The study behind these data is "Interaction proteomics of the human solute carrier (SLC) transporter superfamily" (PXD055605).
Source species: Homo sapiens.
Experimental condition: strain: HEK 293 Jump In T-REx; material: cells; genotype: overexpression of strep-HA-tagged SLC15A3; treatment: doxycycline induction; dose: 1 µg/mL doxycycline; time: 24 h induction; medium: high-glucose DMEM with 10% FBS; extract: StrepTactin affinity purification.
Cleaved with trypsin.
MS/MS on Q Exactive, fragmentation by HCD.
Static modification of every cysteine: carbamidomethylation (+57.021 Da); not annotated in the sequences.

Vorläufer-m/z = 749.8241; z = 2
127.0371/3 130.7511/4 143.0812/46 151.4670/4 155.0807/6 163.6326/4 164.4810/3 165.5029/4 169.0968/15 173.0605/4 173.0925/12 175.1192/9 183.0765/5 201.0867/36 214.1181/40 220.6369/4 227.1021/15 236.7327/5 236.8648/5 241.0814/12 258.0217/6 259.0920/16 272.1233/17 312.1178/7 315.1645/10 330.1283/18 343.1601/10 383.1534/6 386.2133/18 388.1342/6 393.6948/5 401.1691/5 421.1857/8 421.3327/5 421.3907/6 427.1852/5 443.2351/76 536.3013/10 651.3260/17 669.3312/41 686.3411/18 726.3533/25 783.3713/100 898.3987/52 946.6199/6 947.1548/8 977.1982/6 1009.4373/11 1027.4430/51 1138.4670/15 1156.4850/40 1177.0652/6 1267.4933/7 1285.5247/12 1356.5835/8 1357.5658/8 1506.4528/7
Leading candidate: AAAEEEDGGPEGPNR, near certain, 99%
PTMs: none; Matched intensity: 80%; From protein: E3 ubiquitin-protein ligase RNF5 (RNF5, Q99942); Residues: 2-16; Order not fixed by the main ion series: P10-E11, P13-N14
Ions assigned:
143.0812,b2
155.0807,internal-GP
173.0925,internal-AE-28
175.1192,y1
183.0765,internal-AE-18
201.0867,internal-AE
214.1181,b3
227.1021,internal-PE
241.0814,internal-EE-18
259.0920,internal-EE
272.1233,internal-AAE
312.1178,internal-AEE-18
315.1645,a4
330.1283,internal-AEE
343.1601,b4
386.2133,y3
388.1342,internal-EEE
401.1691,internal-AAEE
443.2351,y4
651.3260,y6-18
669.3312,y6
726.3533,y7
783.3713,y8
898.3987,y9
1009.4373,y10-18
1027.4430,y10
1138.4670,y11-18
1156.4850,y11
1285.5247,y12